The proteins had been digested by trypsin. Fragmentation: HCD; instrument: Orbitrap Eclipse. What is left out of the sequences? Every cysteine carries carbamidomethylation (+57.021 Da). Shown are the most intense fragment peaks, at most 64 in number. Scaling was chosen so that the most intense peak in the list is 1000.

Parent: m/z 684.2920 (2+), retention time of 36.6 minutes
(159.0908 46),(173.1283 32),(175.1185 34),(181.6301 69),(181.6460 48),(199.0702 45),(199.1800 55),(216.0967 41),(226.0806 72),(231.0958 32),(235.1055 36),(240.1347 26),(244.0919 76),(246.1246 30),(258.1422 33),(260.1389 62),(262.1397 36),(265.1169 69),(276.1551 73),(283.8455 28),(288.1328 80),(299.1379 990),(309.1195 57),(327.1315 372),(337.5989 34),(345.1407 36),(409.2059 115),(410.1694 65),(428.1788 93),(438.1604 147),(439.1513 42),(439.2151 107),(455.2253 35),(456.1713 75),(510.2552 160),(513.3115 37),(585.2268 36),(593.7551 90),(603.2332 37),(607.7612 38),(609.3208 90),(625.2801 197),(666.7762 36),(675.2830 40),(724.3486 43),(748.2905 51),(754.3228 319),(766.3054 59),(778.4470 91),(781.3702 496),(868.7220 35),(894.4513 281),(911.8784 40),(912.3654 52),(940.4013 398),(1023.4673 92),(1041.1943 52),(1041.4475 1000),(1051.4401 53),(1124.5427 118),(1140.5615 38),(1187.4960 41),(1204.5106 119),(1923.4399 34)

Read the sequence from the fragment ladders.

The precursor m/z of 684.2920 at charge 2+ translates to a neutral mass of 1366.569 Da.

Starting from water plus a proton (19.018), the y series reads from the C-terminus:
y2 276.1551: +257.1373 = a gap that could be E + K, or R + T
y3 439.2151: +163.0600 = Y
y4 510.2552: +71.0401 = A
y5 625.2801: +115.0249 = D
y6 754.3228: +129.0427 = E
y7 940.4013: +186.0785 = W
y8 1041.4475: +101.0462 = T
y9 1204.5106: +163.0631 = Y
Gap from the last y ion to MH+: 163.07 = Y

The b series goes from the N-terminus, and its starting value is a proton (1.007):
b2 327.1315: +326.1242 = a mass that would fit Y + Y
b3 428.1788: +101.0473 = T

That gives YYTWEDAY[257.1373]; these steps do not settle the rest.

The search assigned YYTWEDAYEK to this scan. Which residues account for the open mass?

- EK: calculated 257.138, observed 257.1373
Its calculated mass is 1366.572 Da, and the precursor gives 1366.569.

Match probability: 99%
Labelled peaks: 276.1551 y2; 439.2151 y3; 510.2552 y4; 625.2801 y5; 754.3228 y6; 940.4013 y7; 1041.4475 y8; 1204.5106 y9; 327.1315 b2; 428.1788 b3; 258.1422 y2-H2O; 1187.4960 y9-NH3; 593.7551 y9-H2O++; 309.1195 b2-H2O; 410.1694 b3-H2O; 299.1379 a2; 675.2830 precursor-H2O++; 235.1055 int AY; 260.1389 int TW-CO; 265.1169 int YT; 288.1328 int TW; 159.0908 imm. W